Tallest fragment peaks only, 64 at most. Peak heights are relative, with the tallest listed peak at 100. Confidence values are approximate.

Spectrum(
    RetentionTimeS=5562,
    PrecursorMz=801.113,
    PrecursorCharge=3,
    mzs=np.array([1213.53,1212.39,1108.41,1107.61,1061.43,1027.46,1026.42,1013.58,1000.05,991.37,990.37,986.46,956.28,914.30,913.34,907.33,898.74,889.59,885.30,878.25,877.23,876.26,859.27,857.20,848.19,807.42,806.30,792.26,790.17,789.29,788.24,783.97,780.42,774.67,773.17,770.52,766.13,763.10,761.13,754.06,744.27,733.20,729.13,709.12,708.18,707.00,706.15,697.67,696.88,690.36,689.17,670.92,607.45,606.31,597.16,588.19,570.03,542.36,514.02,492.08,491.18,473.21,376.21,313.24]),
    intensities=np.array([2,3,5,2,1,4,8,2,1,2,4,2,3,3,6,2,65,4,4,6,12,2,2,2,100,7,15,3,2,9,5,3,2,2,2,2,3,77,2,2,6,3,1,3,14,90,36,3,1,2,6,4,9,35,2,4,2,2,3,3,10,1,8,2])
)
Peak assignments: 376.21: y1 | 491.18: y2 | 606.31: y3 | 806.30: y5 | 877.23: y6 | 990.37: y7 | 913.34: b7 | 1026.42: b8 | 542.36: b9^2+ | 1212.39: b10 | 670.92: b11^2+ | 706.15: b12^2+ | 763.10: b13^2+ | 848.19: b15^2+ | 898.74: b16^2+ | 1013.58: b18^2+ | 588.19: y3-18 | 689.17: y4-18 | 788.24: y5-18 | 859.27: y6-18 | 789.29: y5-17 or b14-18^2+ | 492.08: y2 13C | 607.45: y3 13C | 690.36: y4-18 13C | 807.42: y5 13C | 878.25: y6 13C | 914.30: b7 13C | 991.37: y7 13C | 1027.46: b8 13C | 1213.53: b10 13C
Best match: (tmt)-SPLSDAILGEQALAVTDDK(tmt) [99%]
Modifications: a TMT 6/10/11-plex tag on the N-terminus and a TMT 6/10/11-plex tag on K19; Theoretical neutral mass: 2400.3154 Da; Explained intensity: 71%; Bonds covered: 12 of 18; Precursor neutral mass: 2400.317 Da

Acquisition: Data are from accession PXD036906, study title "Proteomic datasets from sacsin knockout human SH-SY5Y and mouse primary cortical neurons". The sample was taken from Mus musculus. The proteins underwent trypsin digestion. Peptide fragmentation: CID. Fragments were measured at unit resolution, so match them within 0.5 m/z.